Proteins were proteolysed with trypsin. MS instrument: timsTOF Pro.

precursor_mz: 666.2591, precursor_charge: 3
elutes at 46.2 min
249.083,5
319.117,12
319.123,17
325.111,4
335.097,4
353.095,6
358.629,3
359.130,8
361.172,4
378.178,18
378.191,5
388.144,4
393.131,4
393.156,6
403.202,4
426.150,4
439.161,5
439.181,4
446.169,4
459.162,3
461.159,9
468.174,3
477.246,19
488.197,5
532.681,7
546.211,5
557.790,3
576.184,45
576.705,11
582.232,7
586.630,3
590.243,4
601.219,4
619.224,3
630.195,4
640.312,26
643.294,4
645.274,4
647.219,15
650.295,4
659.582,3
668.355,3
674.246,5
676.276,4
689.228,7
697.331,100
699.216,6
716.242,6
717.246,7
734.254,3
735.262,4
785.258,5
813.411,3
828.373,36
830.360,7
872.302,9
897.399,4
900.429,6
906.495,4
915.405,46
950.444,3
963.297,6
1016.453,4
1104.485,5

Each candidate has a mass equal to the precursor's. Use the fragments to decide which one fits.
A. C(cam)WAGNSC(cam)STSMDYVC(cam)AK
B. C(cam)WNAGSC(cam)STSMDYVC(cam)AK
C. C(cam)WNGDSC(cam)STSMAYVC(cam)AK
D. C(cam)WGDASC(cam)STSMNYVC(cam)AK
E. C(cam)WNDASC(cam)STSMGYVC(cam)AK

Pick E, C(cam)WNDASC(cam)STSMGYVC(cam)AK. b and y ions matched to peaks: 3 for A, 4 for B, 4 for C, 3 for D and 11 for E.

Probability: 0.99
Fragment ions: 319.123 -> a2, 378.178 -> y3, 388.144 -> NDAS internal, 439.161 -> SMGY internal, 461.159 -> b3, 477.246 -> y4, 576.184 -> b4, 619.224 -> a5, 630.195 -> b5-NH3, 640.312 -> y5, 647.219 -> b5, 697.331 -> y6, 716.242 -> b6-H2O, 734.254 -> b6, 828.373 -> y7, 897.399 -> y8-H2O, 915.405 -> y8, 963.297 -> b8-H2O, 1016.453 -> y9